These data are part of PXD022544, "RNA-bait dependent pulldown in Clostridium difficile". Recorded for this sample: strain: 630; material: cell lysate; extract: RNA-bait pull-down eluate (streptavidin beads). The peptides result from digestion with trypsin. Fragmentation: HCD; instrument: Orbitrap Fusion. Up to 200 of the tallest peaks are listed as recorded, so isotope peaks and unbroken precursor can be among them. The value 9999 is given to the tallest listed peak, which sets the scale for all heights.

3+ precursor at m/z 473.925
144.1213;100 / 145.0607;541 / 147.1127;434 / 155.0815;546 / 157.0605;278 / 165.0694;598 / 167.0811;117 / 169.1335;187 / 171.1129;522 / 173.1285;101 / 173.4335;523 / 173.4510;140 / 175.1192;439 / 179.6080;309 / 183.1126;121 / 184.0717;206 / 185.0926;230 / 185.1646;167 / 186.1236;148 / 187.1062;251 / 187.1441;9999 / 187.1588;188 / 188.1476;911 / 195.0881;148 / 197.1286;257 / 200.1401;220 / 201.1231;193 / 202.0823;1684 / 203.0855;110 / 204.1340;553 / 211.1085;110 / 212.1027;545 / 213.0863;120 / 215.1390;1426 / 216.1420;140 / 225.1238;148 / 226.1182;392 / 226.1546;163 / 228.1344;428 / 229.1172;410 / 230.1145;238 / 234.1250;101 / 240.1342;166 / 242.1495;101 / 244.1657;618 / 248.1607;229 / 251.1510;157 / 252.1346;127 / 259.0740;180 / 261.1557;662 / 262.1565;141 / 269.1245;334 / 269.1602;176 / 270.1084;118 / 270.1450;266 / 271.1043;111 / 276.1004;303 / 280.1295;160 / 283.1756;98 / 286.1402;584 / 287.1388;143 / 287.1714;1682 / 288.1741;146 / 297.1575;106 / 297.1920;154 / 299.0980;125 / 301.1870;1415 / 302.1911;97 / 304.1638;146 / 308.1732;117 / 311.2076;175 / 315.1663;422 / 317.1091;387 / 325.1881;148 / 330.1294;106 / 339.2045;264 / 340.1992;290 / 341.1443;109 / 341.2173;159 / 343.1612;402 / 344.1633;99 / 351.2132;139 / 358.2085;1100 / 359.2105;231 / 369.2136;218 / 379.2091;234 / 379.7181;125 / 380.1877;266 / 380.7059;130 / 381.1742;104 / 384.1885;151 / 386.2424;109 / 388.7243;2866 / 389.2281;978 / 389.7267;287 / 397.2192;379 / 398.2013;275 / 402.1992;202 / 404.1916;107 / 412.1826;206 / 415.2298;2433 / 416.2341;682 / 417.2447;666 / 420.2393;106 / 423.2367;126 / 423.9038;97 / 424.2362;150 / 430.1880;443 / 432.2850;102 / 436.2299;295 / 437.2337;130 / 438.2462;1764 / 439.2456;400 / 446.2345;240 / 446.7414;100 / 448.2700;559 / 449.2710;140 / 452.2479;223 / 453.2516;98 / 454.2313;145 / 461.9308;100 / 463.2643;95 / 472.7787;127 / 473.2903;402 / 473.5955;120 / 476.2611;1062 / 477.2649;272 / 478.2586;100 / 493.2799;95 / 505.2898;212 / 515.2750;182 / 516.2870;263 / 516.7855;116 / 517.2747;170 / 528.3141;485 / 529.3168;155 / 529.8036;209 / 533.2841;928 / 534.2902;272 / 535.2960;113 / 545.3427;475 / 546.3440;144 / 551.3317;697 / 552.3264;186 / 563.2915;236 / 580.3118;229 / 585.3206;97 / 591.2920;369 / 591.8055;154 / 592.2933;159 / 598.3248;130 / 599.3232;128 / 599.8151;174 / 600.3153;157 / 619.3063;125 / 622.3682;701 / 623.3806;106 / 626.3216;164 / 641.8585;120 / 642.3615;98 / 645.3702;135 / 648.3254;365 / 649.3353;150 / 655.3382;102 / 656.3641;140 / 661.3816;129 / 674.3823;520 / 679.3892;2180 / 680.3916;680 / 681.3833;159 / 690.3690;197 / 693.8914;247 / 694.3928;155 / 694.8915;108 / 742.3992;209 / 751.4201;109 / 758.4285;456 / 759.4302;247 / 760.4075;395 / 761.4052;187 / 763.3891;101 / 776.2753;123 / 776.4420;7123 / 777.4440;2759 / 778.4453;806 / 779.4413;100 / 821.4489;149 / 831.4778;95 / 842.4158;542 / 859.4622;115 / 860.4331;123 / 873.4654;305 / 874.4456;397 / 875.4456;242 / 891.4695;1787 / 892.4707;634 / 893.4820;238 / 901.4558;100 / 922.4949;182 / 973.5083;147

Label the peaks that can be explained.
147.1127 y1+; 244.1657 y2+; 301.1870 y3+; 438.2462 y4+; 551.3317 y5+; 622.3682 y6+; 679.3892 y7+; 340.1992 y7++; 776.4420 y8+; 388.7243 y8++; 891.4695 y9+; 446.2345 y9++; 215.1390 b2+; 226.1546 y2-H2O+; 283.1756 y3-H2O+; 873.4654 y9-H2O+; 874.4456 y9-NH3+; 197.1286 b2-H2O+; 398.2013 b5-H2O+; 187.1441 a2+; 145.0607 internal SG; 155.0815 internal PG; 171.1129 internal GI; 173.1285 internal LS-CO; 183.1126 internal LS-H2O; 184.0717 internal SGG-H2O; 185.0926 internal DP-CO; 195.0881 internal HG; 201.1231 internal LS; 202.0823 internal SGG; 213.0863 internal DP; 226.1182 internal PGA; 228.1344 internal GGI; 229.1172 internal ID; 242.1495 internal GAL; 251.1510 internal LH; 270.1084 internal DPG; 286.1402 internal GID; 308.1732 internal LHG; 315.1663 internal LSGG; 339.2045 internal PGAL; 341.1443 internal DPGA; 343.1612 internal GGID; 379.2091 internal GALH; 476.2611 internal PGALH; 533.2841 internal PGALHG; 188.1476 a2+ iso1; 203.0855 internal SGG iso1; 216.1420 b2+ iso1; 302.1911 y3+ iso1; 344.1633 internal GGID iso1; 389.2281 y8++ iso1; 389.7267 y8++ iso2; 439.2456 y4+ iso1; 477.2649 internal PGALH iso1; 534.2902 internal PGALHG iso1; 535.2960 internal PGALHG iso2; 680.3916 y7+ iso1; 777.4440 y8+ iso1; 778.4453 y8+ iso2; 875.4456 y9-NH3+ iso1; 892.4707 y9+ iso1; 893.4820 y9+ iso2

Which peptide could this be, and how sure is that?
TLSGGIDPGALHGPK
Certainty: 0.99

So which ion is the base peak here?
m/z 187.1441 is due to a2+, that is, the first 2 residues (TL), charge 1+, minus CO.

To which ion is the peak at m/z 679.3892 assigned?
Ion: y7+. m/z: 679.3892. Corresponds to the last 7 residues (GALHGPK), charge 1+.

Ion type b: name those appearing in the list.
b2.

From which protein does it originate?
Transcription termination factor Rho (rho, Q180Y6), residues 394 to 408.